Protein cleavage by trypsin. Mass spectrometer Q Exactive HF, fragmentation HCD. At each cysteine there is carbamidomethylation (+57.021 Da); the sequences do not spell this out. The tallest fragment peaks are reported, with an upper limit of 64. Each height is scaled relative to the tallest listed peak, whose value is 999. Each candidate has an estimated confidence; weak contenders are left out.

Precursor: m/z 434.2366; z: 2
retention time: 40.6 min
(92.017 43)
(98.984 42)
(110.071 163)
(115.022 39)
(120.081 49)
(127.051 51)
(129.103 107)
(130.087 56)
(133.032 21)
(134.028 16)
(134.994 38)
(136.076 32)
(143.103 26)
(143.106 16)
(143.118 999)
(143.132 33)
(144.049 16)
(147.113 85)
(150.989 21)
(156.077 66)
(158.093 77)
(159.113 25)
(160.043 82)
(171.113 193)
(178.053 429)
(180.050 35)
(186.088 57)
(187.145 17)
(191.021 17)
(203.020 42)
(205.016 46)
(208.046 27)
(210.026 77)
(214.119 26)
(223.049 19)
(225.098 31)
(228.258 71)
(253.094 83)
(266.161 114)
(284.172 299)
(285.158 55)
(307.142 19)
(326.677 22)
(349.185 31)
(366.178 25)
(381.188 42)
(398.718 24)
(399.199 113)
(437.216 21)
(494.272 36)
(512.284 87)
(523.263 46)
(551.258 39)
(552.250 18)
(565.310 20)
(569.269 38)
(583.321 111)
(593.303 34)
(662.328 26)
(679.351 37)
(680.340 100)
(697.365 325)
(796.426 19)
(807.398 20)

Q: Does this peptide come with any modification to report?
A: Negative.

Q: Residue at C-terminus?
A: K (lysine).

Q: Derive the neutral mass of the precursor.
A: In daltons, 866.459, from (m/z − 1.00728) × 2.

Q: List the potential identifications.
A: AVNAIDHK
Estimated confidence: 0.99
Runners-up: n/a

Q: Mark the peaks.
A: 110.071 = immonium H, 129.103 = y1-H2O, 130.087 = y1-NH3, 143.118 = a2, 147.113 = y1, 158.093 = int NA-CO, 171.113 = b2, 186.088 = int NA, 214.119 = int VN, 225.098 = int DH-CO, 253.094 = int DH, 266.161 = y2-H2O, 284.172 = y2, 285.158 = b3, 349.185 = y6^2+, 366.178 = int IDH, 381.188 = y3-H2O, 398.718 = y7^2+, 399.199 = y3, 437.216 = int AIDH, 494.272 = y4-H2O, 512.284 = y4, 565.310 = y5-H2O, 583.321 = y5, 679.351 = y6-H2O, 680.340 = y6-NH3, 697.365 = y6, 796.426 = y7

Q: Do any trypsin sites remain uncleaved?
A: No missed cleavages.

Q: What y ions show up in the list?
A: y1, y2, y3, y4, y5, y6 and y7.

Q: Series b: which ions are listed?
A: b2 and b3.